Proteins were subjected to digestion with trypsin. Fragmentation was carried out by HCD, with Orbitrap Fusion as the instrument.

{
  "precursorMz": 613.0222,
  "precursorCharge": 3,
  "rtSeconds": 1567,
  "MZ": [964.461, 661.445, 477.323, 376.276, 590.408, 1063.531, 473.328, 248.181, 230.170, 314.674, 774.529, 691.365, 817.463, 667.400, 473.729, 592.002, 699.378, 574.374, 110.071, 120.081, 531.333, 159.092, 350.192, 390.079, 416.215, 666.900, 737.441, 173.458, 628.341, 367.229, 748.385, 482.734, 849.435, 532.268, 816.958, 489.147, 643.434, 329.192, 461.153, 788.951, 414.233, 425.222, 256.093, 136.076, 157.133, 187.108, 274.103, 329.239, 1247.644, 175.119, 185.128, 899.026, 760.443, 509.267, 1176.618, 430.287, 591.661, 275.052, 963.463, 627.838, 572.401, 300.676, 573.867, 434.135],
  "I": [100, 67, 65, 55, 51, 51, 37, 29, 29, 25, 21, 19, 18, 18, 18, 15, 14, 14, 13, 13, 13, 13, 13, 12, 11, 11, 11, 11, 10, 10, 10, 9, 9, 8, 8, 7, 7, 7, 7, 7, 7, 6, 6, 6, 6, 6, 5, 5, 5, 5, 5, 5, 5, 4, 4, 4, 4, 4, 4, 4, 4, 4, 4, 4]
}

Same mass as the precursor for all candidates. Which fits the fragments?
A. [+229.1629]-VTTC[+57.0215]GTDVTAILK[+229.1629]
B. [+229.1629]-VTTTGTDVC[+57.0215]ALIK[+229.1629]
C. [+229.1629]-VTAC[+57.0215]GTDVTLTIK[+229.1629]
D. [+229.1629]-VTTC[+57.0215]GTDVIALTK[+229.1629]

[+229.1629]-VTTC[+57.0215]GTDVIALTK[+229.1629], choice D.

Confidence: 99%
Fragment annotation:
* 157.13 = int(IA-28)
* 185.13 = int(IA)
* 230.17 = whole tag
* 256.09 = int(GTD-18)
* 274.10 = int(GTD)
* 329.24 = b1
* 376.28 = y1
* 430.29 = b2
* 434.14 = int(C[+57.0215]GTD)
* 477.32 = y2
* 531.33 = b3
* 572.40 = y3-18
* 590.41 = y3
* 643.43 = y4-18
* 661.45 = y4
* 691.37 = b4
* 748.39 = b5
* 774.53 = y5
* 849.44 = b6
* 964.46 = b7
* 1063.53 = b8
* 1176.62 = b9
* 1247.64 = b10